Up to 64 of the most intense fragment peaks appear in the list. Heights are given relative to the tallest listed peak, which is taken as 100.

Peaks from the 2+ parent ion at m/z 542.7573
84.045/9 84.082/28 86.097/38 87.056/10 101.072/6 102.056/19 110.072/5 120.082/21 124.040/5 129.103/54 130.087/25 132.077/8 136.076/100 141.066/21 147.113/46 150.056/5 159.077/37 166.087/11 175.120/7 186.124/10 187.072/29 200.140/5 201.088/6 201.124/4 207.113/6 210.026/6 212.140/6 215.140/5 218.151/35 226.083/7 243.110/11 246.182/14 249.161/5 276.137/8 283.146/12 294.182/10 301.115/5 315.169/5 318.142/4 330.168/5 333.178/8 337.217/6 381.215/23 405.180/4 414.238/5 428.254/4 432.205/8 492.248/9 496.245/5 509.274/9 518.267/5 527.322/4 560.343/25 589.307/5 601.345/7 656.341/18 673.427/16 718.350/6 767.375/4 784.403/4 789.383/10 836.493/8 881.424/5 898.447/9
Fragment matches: {"y1-H2O": 129.103, "y1": 147.113, "a2": 159.077, "b2": 187.072, "immonium K-NH3": 84.082, "y1-NH3": 130.087, "y3": 381.215, "immonium F": 120.082, "immonium E": 102.056, "y5": 656.341, "immonium N": 87.056, "y2": 294.182, "y7": 898.447, "immonium E-H2O": 84.045, "y4-NH3": 492.248, "y4": 509.274, "immonium Q": 101.072, "b3": 301.115, "y7-NH3": 881.424, "y6-NH3": 767.375, "y6": 784.403}
Proposed peptide: GENQFQSFK, very high
Chemical formula: C48H69N13O16 | Theoretical neutral mass: 1083.4985 Da | Error: +1.4 ppm | Bonds covered: 7 of 8 | From protein: PsbP C-terminal domain-containing protein (Esi_0368_0002, D8LLI1) | Organism: Ectocarpus siliculosus | Order not shown by the fragments: G1-E2
Further peaks fit a co-eluting peptide: M(ox)KEIAEAYLGKEVK (3+), giving y2 246.182, b2 276.137, b3 405.180, b4 518.267, y5 560.343, b5 589.307, y6 673.427, b6 718.350, b7 789.383, y7 836.493

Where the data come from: The sample material stems from Ectocarpus siliculosus. Experimental condition: strain: Ec32; material: histones from isolated nuclei; extract: acid-extracted histones, SDS-PAGE gel band, protease digest. enzyme=trypsin. Measured on Q Exactive HF-X (HCD).